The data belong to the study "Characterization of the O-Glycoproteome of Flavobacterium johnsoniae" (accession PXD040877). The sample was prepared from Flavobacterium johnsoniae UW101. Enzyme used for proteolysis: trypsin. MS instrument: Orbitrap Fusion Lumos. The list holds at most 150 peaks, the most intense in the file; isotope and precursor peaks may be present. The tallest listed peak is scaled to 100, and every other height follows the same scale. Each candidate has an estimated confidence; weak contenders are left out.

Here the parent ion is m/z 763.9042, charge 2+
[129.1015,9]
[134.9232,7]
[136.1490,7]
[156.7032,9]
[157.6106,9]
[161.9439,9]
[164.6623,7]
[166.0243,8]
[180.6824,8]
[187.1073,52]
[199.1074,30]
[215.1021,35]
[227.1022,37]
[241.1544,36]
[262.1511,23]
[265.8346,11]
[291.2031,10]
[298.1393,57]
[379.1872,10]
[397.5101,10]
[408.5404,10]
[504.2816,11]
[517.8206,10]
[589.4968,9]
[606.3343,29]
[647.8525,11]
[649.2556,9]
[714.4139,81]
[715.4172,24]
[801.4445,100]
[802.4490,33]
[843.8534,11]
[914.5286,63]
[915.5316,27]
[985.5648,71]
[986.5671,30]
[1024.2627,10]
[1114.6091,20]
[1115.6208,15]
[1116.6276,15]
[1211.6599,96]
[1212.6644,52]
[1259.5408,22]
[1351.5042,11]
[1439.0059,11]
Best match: DVTPEALSPILESR
Chance of being right: 99%
Competing matches: none found
Modifications: none
Chemical formula: C66H111N17O24
Intensity explained: 78%
Backbone bonds with an ion: 9 of 13
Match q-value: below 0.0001
Species: Flavobacterium johnsoniae
Residues the ladder does not order: D1-V2, P9-I10, L11-E12, S13-R14
Fragment assignments:
187.1073: a2+
199.1074: internal TP
215.1021: b2+
227.1022: internal PE
262.1511: y2+
298.1393: b3-H2O+
504.2816: y4+
606.3343: y11++
647.8525: y12-H2O++
714.4139: y6+
715.4172: y6+ isotope
801.4445: y7+
802.4490: y7+ isotope
914.5286: y8+
915.5316: y8+ isotope
985.5648: y9+
986.5671: y9+ isotope
1114.6091: y10+
1115.6208: y10+ isotope
1116.6276: y10+ 2nd isotope
1211.6599: y11+
1212.6644: y11+ isotope